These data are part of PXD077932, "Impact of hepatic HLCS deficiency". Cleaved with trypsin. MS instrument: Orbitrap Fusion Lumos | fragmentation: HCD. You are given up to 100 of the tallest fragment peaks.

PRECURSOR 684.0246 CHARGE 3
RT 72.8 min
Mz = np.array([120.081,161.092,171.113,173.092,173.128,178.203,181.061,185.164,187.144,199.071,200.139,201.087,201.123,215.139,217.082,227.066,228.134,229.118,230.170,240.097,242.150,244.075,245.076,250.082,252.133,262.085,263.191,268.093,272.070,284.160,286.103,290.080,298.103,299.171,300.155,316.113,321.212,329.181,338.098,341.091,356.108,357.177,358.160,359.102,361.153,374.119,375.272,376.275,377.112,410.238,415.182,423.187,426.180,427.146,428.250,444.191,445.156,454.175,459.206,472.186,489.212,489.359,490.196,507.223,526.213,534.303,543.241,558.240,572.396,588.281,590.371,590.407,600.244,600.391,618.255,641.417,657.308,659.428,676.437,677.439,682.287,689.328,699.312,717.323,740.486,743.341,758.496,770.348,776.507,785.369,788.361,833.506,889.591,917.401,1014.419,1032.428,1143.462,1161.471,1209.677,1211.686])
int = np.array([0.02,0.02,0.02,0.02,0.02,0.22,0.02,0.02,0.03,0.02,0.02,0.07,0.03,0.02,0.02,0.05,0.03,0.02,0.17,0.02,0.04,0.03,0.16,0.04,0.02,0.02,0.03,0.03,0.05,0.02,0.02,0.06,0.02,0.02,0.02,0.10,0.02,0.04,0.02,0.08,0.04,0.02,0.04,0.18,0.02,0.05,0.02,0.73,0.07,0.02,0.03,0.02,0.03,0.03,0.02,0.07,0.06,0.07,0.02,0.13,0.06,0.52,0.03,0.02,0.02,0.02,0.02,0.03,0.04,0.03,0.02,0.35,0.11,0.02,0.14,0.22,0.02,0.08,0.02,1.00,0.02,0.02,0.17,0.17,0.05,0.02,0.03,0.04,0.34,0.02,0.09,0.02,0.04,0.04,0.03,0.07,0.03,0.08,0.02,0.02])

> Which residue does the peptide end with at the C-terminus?
Lysine, symbol K.

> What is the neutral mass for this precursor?
The expression (m/z − 1.00728) × 3 evaluates to 2049.052 Da.

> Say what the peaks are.
376.275 [y1 +K[TMT6plex]], 489.359 [y2 +L], 590.407 [y3 +T], 677.439 [y4 +S], 776.507 [y5 +V], 889.591 [y6 +L], 290.080 [b2 +EC[Carbamidomethyl]], 377.112 [b3 +S], 490.196 [b4 +L], 618.255 [b5 +Q], 717.323 [b6 +V], 788.361 [b7 +A], 917.401 [b8 +E], 1032.428 [b9 +D], 1161.471 [b10 +E], 572.396 [y3-H2O], 659.428 [y4-H2O], 758.496 [y5-H2O], 272.070 [b2-H2O], 359.102 [b3-H2O], 472.186 [b4-H2O], 600.244 [b5-H2O], 699.312 [b6-H2O], 770.348 [b7-H2O], 1014.419 [b9-H2O], 1143.462 [b10-H2O], 262.085 [a2], 689.328 [a6], 171.113 [internal VA], 173.092 [internal AE-CO], 173.128 [internal SL-CO], 187.144 [internal TL-CO], 200.139 [internal QV-CO], 201.087 [internal AE], 201.123 [internal SL], 215.139 [internal TL], 217.082 [internal ED-CO], 227.066 [internal ED-H2O], 228.134 [internal QV], 242.150 [internal LQ], 245.076 [internal ED], 298.103 [internal AED-H2O], 299.171 [internal QVA], 300.155 [internal VAE], 316.113 [internal AED], 329.181 [internal SLQ], 356.108 [internal EDE-H2O], 358.160 [internal DEL], 361.153 [internal C[Carbamidomethyl]SL], 374.119 [internal EDE], 415.182 [internal VAED], 428.250 [internal SLQV], 445.156 [internal AEDE], 489.212 [internal C[Carbamidomethyl]SLQ], 230.170 [whole tag]

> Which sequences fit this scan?
EC[Carbamidomethyl]SLQVAEDELVSTLK[TMT6plex] - 99%

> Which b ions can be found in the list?
b2, b3, b4, b5, b6, b7, b8, b9 and b10.